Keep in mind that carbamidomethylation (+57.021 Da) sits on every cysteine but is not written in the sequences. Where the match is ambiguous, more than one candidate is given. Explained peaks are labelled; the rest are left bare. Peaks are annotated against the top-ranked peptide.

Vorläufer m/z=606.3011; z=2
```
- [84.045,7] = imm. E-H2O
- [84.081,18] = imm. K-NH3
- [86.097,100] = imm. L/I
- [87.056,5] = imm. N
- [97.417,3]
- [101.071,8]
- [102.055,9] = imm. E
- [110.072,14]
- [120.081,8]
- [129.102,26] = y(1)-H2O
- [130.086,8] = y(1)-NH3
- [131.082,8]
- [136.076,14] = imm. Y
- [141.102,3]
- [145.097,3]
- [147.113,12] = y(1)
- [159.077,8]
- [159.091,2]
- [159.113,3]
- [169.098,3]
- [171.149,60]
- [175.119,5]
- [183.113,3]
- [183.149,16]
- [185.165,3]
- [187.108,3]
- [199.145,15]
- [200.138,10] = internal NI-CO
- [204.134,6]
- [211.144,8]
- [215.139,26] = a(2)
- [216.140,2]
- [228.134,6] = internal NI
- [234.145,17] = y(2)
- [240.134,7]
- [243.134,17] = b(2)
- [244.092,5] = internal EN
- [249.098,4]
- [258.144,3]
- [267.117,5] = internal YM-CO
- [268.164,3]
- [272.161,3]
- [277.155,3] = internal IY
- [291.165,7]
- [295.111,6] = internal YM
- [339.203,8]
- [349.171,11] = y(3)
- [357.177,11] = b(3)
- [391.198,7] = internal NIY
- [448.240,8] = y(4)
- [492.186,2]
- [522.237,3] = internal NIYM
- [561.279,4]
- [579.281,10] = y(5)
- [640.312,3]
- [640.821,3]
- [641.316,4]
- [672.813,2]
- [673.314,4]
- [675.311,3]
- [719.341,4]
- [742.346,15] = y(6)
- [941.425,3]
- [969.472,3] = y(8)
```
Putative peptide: LENIYMVDSK
Probability: 0.99
Not ruled out: none
Modifications: none; Elemental formula: C53H86N12O18S; Calculated mass: 1210.5904 Da; Mass error: -2.2 ppm; Observed mass: 1210.588 Da

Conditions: Proteins were subjected to digestion with trypsin. Setup: Q Exactive, HCD.